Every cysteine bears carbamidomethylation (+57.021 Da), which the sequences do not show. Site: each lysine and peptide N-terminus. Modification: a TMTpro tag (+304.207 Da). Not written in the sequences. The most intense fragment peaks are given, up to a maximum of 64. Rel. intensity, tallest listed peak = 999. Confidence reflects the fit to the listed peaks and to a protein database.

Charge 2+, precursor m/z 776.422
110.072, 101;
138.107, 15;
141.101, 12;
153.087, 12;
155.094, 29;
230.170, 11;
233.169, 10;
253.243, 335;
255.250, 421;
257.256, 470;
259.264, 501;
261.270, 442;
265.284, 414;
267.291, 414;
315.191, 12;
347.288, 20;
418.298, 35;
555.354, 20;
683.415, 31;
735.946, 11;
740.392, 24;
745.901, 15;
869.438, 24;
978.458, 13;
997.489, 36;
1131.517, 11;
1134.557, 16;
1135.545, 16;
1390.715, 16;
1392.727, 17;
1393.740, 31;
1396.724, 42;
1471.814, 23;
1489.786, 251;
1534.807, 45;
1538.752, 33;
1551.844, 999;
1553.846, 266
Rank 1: LHQECEK (prob. 90%)
PTMs: only the fixed ones; Formula: C54[13C]14H112N14[15N]4O20S; Monoisotopic mass: 1550.8372 Da; Bonds covered: 4 of 6; Order not fixed by the main ion series: C5-K7
What each peak is: 110.072 is H immonium | 418.298 is b1 | 555.354 is b2 | 683.415 is b3 | 740.392 is y3 | 869.438 is y4 | 997.489 is y5 | 1134.557 is y6 | 1551.844 is precursor

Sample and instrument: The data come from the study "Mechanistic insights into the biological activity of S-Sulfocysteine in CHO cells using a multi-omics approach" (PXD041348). The sample comes from Cricetulus griseus. Sample conditions: run type: fraction series; strain: CHO-K1 GS; material: cells; extract: tryptic peptides, high pH reversed-phase fraction; fraction: fraction 2. The protease used was trypsin. MS/MS acquired on timsTOF Pro.